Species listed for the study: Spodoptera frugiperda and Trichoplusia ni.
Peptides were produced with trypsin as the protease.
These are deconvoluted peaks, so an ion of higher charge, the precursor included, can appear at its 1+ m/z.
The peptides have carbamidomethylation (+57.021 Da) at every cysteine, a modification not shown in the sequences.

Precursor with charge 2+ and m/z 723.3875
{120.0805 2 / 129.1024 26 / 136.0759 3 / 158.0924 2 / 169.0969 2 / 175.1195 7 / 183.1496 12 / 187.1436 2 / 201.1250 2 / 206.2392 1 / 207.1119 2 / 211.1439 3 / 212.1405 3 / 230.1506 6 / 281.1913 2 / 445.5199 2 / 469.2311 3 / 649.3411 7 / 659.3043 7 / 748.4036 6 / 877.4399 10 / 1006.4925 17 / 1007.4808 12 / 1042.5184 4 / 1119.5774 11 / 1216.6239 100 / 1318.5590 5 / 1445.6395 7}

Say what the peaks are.
| m/z | ion |
|---|---|
| 175.1195 | y1 +R |
| 649.3411 | y5 |
| 748.4036 | y6 +V |
| 877.4399 | y7 +E |
| 1006.4925 | y8 +E |
| 1119.5774 | y9 +L |
| 1216.6239 | y10 +P |
| 230.1506 | b2 +TK |
| 158.0924 | y1-NH3 |
| 212.1405 | b2-H2O |
| 183.1496 | internal PL-CO |
| 211.1439 | internal PL |
| 469.2311 | internal PLEE |

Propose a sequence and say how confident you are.
TKPLEEVMETLR 99%

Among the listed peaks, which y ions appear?
y1, y5, y6, y7, y8, y9 and y10.

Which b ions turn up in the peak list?
b2.

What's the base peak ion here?
The identity of the m/z 1216.6239 peak is y10: the last 10 residues (PLEEVMETLR), charge 1+.